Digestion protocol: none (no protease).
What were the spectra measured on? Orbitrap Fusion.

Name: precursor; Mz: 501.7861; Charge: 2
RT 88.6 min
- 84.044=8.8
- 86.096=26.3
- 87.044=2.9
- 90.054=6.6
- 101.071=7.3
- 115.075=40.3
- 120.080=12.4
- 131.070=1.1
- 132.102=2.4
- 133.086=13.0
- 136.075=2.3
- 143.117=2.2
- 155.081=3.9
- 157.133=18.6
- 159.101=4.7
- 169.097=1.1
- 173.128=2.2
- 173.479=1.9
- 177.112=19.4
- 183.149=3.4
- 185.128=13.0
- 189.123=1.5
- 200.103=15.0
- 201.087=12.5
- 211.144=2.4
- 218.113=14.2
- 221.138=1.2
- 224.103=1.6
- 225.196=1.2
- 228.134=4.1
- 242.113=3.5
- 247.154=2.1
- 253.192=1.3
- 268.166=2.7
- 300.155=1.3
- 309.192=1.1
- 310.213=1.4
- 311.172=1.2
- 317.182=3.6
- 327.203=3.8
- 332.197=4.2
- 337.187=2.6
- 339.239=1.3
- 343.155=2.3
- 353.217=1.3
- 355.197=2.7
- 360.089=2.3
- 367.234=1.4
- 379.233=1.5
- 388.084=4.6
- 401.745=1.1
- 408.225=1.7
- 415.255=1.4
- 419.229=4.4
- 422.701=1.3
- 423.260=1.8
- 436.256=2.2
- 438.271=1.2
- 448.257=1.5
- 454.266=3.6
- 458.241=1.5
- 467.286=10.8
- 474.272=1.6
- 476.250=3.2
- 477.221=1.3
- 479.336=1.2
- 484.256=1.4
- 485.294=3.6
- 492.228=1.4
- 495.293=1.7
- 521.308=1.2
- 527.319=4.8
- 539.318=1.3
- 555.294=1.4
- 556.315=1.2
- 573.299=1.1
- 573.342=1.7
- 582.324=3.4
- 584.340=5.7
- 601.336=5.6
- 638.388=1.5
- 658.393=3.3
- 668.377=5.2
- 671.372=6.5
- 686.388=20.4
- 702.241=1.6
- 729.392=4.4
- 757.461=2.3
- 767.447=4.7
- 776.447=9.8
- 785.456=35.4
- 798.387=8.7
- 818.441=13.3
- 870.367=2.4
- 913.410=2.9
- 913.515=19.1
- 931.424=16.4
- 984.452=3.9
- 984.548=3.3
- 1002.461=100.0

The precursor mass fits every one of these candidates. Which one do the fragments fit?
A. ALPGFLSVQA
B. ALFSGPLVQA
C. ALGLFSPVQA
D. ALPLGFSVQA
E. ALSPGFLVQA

B, that is, ALFSGPLVQA.

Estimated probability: 99%
Fragment annotation: 90.05 [y1], 218.11 [y2], 317.18 [y3], 527.32 [y5], 584.34 [y6], 671.37 [y7], 818.44 [y8], 185.13 [b2], 332.20 [b3], 419.23 [b4], 476.25 [b5], 573.30 [b6], 686.39 [b7], 785.46 [b8], 913.52 [b9], 200.10 [y2-H2O], 201.09 [y2-NH3], 300.16 [y3-NH3], 458.24 [b5-H2O], 555.29 [b6-H2O], 668.38 [b7-H2O], 767.45 [b8-H2O], 157.13 [a2], 448.26 [a5], 658.39 [a7], 757.46 [a8], 224.10 [internal SGP-H2O], 242.11 [internal SGP], 268.17 [internal GPL], 310.21 [internal PLV], 355.20 [internal SGPL], 367.23 [internal GPLV], 438.27 [internal PLVQ], 84.04 [imm. Q-NH3], 86.10 [imm. L/I], 101.07 [imm. Q], 120.08 [imm. F]